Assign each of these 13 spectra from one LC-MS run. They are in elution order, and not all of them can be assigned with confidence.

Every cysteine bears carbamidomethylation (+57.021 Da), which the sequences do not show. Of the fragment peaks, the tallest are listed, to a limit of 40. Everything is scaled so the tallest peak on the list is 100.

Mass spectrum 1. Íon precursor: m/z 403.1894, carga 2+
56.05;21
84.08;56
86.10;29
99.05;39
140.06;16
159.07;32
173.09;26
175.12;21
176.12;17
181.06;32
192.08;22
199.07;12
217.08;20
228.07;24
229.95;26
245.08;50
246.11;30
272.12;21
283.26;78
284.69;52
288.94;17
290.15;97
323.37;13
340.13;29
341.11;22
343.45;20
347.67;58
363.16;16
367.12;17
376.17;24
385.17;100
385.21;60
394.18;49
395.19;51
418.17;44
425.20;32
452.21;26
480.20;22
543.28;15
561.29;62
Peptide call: EDGTLDR
Estimated probability: 0.25
Close rivals: something else [0.75]
Identified fragments:
| m/z | ion |
|---|---|
| 86.10 | Imm-L/I |
| 175.12 | y1 |
| 217.08 | a2 |
| 245.08 | b2 |
| 290.15 | y2 |
| 394.18 | precursor-H2O++ |
| 543.28 | y5-H2O |
| 561.29 | y5 |

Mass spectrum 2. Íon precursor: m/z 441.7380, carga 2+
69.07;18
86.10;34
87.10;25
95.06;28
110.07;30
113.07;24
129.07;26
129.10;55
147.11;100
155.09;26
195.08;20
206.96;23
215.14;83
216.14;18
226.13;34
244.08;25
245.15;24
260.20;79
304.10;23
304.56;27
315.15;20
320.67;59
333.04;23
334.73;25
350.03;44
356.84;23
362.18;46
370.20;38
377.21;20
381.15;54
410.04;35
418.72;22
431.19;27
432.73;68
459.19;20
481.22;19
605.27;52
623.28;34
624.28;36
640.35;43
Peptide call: no confident match

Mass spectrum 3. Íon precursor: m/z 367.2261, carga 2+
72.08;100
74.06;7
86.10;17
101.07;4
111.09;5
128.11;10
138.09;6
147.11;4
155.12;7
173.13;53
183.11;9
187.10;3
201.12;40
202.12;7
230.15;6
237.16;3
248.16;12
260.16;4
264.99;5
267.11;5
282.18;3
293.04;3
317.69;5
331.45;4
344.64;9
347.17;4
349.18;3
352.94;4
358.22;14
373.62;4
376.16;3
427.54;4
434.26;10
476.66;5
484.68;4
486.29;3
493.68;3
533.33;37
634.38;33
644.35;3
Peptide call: VTVSVTK
Estimated probability: 0.45
Close rivals: something else [0.55]
Identified fragments:
| m/z | ion |
|---|---|
| 72.08 | Imm-V |
| 74.06 | Imm-T |
| 173.13 | a2 |
| 183.11 | b2-H2O |
| 187.10 | VS internal |
| 201.12 | b2 |
| 230.15 | y2-H2O |
| 248.16 | y2 |
| 282.18 | b3-H2O |
| 317.69 | y6++ |
| 358.22 | precursor-H2O++ |
| 434.26 | y4 |
| 486.29 | b5 |
| 533.33 | y5 |
| 634.38 | y6 |

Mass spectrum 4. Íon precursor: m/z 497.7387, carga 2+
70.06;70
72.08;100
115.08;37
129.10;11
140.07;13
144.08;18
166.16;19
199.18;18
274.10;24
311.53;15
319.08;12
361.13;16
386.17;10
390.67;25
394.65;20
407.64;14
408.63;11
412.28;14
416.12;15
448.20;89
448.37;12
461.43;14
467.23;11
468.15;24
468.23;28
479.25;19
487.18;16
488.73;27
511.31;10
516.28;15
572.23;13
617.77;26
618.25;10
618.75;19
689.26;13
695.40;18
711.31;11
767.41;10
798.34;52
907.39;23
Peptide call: VPSEEFMR
Estimated probability: 0.55
Close rivals: something else [0.45]
Identified fragments:
| m/z | ion |
|---|---|
| 70.06 | Imm-P |
| 72.08 | Imm-V |
| 390.67 | y6-H2O++ |
| 448.20 | y7++ |
| 488.73 | precursor-H2O++ |
| 711.31 | y5 |
| 798.34 | y6 |

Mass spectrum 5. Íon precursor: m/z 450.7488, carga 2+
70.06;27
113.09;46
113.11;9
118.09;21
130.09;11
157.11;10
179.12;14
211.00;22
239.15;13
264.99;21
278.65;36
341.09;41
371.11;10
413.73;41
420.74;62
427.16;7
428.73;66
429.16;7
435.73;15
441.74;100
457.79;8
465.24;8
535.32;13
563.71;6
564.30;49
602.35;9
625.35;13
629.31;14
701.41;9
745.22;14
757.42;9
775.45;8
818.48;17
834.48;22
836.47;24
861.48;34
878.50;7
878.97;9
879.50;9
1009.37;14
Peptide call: no peptide assigned

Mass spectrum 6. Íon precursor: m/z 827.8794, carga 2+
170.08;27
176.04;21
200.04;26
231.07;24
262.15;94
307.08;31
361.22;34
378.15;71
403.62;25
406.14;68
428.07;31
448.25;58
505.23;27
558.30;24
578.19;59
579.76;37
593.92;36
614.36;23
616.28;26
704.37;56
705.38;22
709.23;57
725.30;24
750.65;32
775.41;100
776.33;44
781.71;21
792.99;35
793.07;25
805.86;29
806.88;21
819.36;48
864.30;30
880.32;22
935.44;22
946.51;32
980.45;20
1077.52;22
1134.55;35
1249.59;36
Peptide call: not identified

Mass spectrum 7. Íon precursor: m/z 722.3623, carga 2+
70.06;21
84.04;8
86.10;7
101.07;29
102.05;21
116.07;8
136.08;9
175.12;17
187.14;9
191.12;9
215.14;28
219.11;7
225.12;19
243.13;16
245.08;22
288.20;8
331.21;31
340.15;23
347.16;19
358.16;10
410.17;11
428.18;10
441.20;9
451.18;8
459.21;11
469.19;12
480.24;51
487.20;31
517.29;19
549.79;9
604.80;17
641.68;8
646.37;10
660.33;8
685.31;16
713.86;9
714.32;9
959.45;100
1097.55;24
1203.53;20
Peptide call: AFQPSGPVDAELGR
Estimated probability: 0.50
Close rivals: something else [0.50]
Identified fragments:
| m/z | ion |
|---|---|
| 70.06 | Imm-P |
| 84.04 | Imm-E-H2O |
| 86.10 | Imm-L/I |
| 101.07 | Imm-Q |
| 102.05 | Imm-E |
| 175.12 | y1 |
| 191.12 | a2 |
| 219.11 | b2 |
| 347.16 | b3 |
| 604.80 | y12-NH3++ |
| 660.33 | y6 |
| 713.86 | precursor-NH3++ |
| 1097.55 | y11 |
Probably co-isolated: ELDEPTDEWGVR [z=2] - b2 243.13, y3 331.21, b3 358.16, b4 487.20, y4 517.29, y8 959.45, y10 1203.53

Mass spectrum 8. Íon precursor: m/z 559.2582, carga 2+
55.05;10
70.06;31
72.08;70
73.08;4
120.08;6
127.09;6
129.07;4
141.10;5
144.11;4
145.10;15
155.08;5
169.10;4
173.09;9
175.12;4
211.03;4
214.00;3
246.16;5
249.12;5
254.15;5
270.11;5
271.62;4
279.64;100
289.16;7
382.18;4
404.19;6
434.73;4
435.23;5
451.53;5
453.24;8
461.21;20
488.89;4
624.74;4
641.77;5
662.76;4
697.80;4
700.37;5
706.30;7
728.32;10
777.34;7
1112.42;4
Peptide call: no reliable match

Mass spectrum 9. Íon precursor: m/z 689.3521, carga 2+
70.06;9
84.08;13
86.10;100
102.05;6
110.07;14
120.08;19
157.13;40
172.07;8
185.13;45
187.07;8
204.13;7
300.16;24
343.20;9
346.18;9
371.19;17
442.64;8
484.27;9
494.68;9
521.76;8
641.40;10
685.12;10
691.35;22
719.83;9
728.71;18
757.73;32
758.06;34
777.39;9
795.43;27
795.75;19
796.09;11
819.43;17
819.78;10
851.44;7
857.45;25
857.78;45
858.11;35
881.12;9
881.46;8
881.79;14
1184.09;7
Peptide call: SATIDAQAVSSATR
Estimated probability: 0.40
Close rivals: something else [0.60]
Identified fragments:
| m/z | ion |
|---|---|
| 86.10 | Imm-L/I |
| 819.43 | y8 |
| 857.45 | b9 |
Probably co-isolated: LADALSDEARPDAVAPLAAHEPVAAVGK [z=4] - b2 185.13, y2 204.13, b3 300.16, b4 371.19, b5 484.27, y7 641.40

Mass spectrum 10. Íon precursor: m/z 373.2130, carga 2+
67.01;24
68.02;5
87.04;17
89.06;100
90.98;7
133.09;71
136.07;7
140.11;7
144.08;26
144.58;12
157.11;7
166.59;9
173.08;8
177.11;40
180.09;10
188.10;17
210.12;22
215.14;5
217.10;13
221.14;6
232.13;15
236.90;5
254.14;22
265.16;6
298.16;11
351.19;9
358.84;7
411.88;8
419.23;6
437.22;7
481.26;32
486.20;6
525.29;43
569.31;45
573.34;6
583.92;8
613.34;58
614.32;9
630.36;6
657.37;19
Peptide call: not identified

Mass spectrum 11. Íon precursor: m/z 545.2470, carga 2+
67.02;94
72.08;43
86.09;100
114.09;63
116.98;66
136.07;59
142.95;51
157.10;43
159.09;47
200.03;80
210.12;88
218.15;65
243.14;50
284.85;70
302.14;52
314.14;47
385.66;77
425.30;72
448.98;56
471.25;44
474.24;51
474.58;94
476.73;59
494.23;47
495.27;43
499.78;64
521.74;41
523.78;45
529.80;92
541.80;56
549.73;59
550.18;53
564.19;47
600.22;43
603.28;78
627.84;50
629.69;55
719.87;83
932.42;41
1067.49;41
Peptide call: no reliable match

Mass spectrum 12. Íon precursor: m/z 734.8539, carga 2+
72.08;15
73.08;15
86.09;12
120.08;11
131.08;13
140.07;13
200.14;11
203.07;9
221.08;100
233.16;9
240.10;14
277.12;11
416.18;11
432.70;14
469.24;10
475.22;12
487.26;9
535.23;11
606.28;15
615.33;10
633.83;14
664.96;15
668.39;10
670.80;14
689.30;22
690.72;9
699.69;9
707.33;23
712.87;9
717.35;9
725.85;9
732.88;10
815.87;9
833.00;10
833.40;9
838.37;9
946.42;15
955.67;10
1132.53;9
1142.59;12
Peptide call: no peptide assigned

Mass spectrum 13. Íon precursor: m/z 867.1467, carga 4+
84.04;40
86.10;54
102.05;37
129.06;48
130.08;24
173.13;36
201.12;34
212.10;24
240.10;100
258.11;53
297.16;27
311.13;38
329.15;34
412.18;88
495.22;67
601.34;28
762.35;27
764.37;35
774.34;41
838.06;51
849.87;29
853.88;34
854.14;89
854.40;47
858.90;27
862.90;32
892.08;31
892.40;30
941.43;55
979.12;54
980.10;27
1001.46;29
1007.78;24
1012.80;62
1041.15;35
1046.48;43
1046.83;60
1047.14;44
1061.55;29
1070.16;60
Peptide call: EQATTNFYGYRPSENIAGMLDEASKETDEAK
Estimated probability: 0.90
Identified fragments:
| m/z | ion |
|---|---|
| 86.10 | Imm-L/I |
| 102.05 | a1 |
| 129.06 | AG internal |
| 130.08 | y1-NH3 |
| 201.12 | y2-NH3 |
| 240.10 | b2-H2O |
| 258.11 | b2 |
| 311.13 | b3-H2O |
| 329.15 | b3 |
| 412.18 | b4-H2O |
| 762.35 | y14++ |
| 764.37 | y21+++ |
| 774.34 | b7-H2O |
| 854.40 | y16++ |
| 862.90 | precursor-NH3++++ |
| 892.08 | y24+++ |
| 979.12 | y26+++ |
| 1012.80 | y27+++ |
| 1046.48 | y28+++ |
| 1070.16 | y29+++ |

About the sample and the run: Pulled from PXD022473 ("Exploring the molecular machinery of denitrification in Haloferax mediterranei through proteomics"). Taxon: Haloferax mediterranei ATCC 33500. The peptides come from proteins digested with trypsin. MS/MS fragmentation: CID.